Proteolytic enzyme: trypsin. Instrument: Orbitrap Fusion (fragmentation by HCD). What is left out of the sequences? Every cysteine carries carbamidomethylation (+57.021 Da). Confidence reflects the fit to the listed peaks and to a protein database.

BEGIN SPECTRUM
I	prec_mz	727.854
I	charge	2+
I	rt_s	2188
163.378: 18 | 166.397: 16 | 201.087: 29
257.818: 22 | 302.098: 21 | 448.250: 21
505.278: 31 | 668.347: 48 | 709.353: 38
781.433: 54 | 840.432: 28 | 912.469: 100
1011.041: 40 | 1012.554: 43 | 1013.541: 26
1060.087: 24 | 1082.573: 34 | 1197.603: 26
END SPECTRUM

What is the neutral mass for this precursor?
It is 1453.693 Da, since (m/z − 1.00728) × 2 gives that value.

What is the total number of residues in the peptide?
The peptide has 14 residues.

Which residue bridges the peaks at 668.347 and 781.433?
For a gap of 113.086, the match is leucine or isoleucine (L/I), with residue mass 113.084.

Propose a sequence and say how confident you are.
1) AGEDGLMLYGMVAK - 99%

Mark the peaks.
448.250,y4
505.278,y5
668.347,y6
781.433,y7
912.469,y8
1082.573,y10
1197.603,y11
302.098,internal GED